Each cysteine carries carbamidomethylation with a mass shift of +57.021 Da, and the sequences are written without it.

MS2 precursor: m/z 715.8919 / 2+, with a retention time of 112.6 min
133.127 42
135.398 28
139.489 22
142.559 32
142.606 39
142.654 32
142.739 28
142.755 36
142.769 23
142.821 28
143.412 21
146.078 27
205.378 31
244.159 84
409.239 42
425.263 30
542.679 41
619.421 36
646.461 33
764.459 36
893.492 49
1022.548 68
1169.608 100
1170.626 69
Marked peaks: y6 at 764.459 | y7 at 893.492 | y8 at 1022.548 | y9 at 1169.608 | b3 at 409.239 | y1-18 at 133.127 | b2-18 at 244.159
Peptide call: EK[+4.0251]FEEMIQQIK[+4.0251] (prob. 80%)

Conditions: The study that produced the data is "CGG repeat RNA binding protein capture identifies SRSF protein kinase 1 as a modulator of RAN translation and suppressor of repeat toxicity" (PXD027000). Derived from Homo sapiens. Protease: trypsin. Which instrument and fragmentation? Orbitrap Fusion and HCD.